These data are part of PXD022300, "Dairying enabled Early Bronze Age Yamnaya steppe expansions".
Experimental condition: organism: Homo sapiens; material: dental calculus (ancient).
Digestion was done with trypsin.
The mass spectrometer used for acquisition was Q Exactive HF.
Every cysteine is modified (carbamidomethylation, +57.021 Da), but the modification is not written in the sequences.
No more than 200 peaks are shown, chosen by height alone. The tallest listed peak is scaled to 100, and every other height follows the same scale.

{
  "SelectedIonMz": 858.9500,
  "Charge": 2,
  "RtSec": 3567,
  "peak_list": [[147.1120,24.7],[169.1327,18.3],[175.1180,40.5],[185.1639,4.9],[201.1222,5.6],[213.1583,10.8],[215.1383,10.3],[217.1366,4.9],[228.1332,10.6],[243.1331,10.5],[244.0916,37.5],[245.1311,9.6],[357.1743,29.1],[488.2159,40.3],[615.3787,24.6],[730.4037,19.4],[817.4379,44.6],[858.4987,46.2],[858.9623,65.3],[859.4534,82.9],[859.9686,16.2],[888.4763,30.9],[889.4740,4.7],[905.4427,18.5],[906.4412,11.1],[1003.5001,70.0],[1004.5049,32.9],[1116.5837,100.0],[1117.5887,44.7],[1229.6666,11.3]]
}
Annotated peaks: y12 = 1116.5837, y11 = 1003.5001, y12 13C = 1117.5887, y9 = 817.4379, b4 = 488.2159, int NE = 244.0916, y11 13C = 1004.5049, y10 = 888.4763, int NEI = 357.1743, y1 = 147.1120, y7 = 615.3787, y8 = 730.4037, y13 = 1229.6666, int GLG = 228.1332, int EI = 243.1331, int EI-CO = 215.1383, b2 = 245.1311, a2 = 217.1366, y10 13C = 889.4740
Assignment: LMNEILDASN[Deamidated]GLGAAVK
Match confidence: 98%
Mods: deamidation on N10 | Formula: C73H125N19O26S | Theoretical neutral mass: 1715.8764 Da | Share of listed intensity explained: 64% | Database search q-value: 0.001 | Neutral mass: 1715.885 Da